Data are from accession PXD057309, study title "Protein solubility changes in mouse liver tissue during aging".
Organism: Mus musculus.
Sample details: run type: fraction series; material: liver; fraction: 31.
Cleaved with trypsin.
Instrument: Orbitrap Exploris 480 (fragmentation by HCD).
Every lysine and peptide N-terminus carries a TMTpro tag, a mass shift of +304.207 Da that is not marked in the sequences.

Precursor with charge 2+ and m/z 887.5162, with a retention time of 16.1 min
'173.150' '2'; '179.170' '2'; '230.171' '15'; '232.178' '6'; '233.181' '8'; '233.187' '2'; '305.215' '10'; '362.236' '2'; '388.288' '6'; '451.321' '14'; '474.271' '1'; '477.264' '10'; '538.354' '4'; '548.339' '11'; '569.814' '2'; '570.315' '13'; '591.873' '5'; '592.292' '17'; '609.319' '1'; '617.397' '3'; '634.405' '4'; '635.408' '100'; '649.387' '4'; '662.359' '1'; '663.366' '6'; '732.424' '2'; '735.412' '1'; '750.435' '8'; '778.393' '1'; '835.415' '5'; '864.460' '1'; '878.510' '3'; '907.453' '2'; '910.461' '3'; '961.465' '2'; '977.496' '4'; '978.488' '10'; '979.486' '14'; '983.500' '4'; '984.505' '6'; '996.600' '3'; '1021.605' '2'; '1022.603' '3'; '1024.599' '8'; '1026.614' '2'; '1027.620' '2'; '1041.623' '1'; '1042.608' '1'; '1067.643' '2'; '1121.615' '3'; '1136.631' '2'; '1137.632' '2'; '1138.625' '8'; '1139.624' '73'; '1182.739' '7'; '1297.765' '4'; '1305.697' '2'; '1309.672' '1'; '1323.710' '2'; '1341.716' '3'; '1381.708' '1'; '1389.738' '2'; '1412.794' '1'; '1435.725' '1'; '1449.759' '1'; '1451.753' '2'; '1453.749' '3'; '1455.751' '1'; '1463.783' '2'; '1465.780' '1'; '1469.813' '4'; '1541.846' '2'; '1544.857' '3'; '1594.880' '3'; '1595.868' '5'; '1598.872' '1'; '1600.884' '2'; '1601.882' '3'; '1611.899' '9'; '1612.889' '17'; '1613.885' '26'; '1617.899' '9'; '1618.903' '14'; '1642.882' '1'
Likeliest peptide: GDDKDPSK
Confidence in the match: 0.99
Modifications: only the fixed ones | Elemental formula: C58[13C]21H131N13[15N]6O25 | Theoretical neutral mass: 1773.0090 Da | Explained intensity: 57% | Bond coverage: 7 of 7 | Measured neutral mass: 1773.018 Da
Ions assigned:
305.22	tag ion
362.24	b1
451.32	y1
477.26	b2
538.35	y2
548.34	int. DK
570.32	b5++
591.87	y5++
592.29	b3
617.40	y3-H2O
635.41	y3
649.39	y6++
662.36	b7++
663.37	int. DDK
732.42	y4-H2O
750.44	y4
778.39	int. DDKD
878.51	parent-H2O++
996.60	a4
1024.60	b4
1121.62	b5-H2O
1139.62	b5
1182.74	y5
1297.77	y6
1305.70	b7-H2O
1323.71	b7
1412.79	y7